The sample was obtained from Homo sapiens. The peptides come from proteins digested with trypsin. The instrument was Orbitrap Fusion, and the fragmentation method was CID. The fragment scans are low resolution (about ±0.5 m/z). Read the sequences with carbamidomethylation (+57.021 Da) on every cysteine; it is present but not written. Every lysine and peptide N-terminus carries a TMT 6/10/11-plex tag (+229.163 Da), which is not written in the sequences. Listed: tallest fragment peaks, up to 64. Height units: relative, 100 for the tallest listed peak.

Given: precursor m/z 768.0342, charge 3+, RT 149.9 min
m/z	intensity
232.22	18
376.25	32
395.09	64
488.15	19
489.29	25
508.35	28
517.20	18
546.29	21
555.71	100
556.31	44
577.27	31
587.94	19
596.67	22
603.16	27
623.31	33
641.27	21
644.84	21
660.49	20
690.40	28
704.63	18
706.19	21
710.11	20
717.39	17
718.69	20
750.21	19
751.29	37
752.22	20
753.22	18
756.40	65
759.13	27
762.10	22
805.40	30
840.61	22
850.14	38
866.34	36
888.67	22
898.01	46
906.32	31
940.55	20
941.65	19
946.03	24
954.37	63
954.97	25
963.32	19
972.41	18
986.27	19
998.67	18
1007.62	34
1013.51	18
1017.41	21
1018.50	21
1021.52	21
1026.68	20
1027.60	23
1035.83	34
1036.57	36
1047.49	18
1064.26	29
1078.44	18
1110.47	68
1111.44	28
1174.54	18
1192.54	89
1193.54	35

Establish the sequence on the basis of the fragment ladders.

Precursor neutral mass is 2301.081 Da (m/z 768.0342, charge state 3+).

Here is the y series, read from the C-terminus and starting from water plus a proton (19.018):
y2 232.22: +213.20 = perhaps G + R, or N + V (order unknown)
y3 395.09: +162.87 = Y
y4 508.35: +113.26 = L/I
y5 623.31: +114.96 = D
y6 751.29: +127.98 = Q
y7 866.34: +115.05 = D
y8 1013.51: +147.17 = F
y9 1110.47: +96.96 = P
Between the last y ion and the whole peptide (MH+): 1191.62 = residues not identified by this step

From the N-terminus, the b series, with one proton (1.007) as its origin:
b ion 577.27: +576.26 = residues not identified by this step
b ion 690.40: +113.13 = L/I
b ion 805.40: +115.00 = D
b ion 906.32: +100.92 = T
b ion 1021.52: +115.20 = D
b ion 1078.44: +56.92 = G
b ion 1192.54: +114.10 = N

These steps get as far as [576.26 Da]LDTDGNPFDQDLY[213.20 Da], leaving the gaps open. Leu and Ile weigh the same, so both are written L.

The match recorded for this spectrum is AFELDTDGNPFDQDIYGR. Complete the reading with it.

The gap of 576.26 is (tmt)-AFE, calculated 576.311.
The gap of 213.20 is GR, calculated 213.123.
Calculated mass 2301.075 Da; observed 2301.081 Da.

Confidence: confident
Assigned peaks:
m/z 232.22: y2
m/z 376.25: y6^2+
m/z 395.09: y3
m/z 508.35: y4
m/z 555.71: y9^2+
m/z 577.27: b3
m/z 587.94: b9-H2O^2+
m/z 596.67: b9^2+
m/z 623.31: y5
m/z 641.27: y11^2+
m/z 690.40: b4
m/z 718.69: b11^2+
m/z 751.29: y6
m/z 752.22: y6 M+1
m/z 762.10: prec-H2O^3+
m/z 805.40: b5
m/z 840.61: b13^2+
m/z 866.34: y7
m/z 898.01: b14^2+
m/z 906.32: b6
m/z 954.37: b15^2+
m/z 1013.51: y8
m/z 1021.52: b7
m/z 1035.83: b16^2+
m/z 1078.44: b8
m/z 1110.47: y9
m/z 1111.44: y9 M+1
m/z 1174.54: b9-H2O
m/z 1192.54: b9
m/z 1193.54: b9 M+1